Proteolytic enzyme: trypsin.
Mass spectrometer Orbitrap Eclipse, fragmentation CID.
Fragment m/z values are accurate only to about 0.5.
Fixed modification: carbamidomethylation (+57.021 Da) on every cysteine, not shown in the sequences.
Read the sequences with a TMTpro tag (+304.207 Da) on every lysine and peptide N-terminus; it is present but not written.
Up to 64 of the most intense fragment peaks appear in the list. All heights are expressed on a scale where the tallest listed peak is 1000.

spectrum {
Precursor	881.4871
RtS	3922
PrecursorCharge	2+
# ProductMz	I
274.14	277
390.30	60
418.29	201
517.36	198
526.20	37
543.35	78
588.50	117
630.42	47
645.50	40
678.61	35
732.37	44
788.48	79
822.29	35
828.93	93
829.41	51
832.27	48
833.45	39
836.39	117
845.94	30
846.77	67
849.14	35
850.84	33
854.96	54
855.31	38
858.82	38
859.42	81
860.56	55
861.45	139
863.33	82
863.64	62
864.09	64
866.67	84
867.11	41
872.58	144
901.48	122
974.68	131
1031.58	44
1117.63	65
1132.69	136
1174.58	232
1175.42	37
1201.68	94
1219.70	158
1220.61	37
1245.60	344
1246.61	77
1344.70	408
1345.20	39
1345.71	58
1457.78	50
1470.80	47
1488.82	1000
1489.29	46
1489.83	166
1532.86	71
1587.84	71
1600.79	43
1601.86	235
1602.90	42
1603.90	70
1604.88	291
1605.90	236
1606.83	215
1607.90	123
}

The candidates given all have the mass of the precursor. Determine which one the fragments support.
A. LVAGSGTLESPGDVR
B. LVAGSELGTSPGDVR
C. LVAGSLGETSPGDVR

B, that is, LVAGSELGTSPGDVR.

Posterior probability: 99%
Annotated peaks: 1488.82 b13, 1344.70 y14, 1245.60 y13, 274.14 y2, 1174.58 y12, 418.29 b1, 517.36 b2, 1219.70 b10, 872.58 prec-H2O 2+, 861.45 b6, 1132.69 b9, 974.68 b7, 901.48 y9, 588.50 b3, 1201.68 b10-H2O, 788.48 y8, 543.35 y5, 1246.61 y13 iso1, 1587.84 b14, 1117.63 y11, 390.30 a1, 630.42 y6, 1470.80 b13-H2O, 732.37 b5, 1031.58 b8, 645.50 b4, 1220.61 b10 iso1, 1175.42 y12 iso1, 526.20 y5-NH3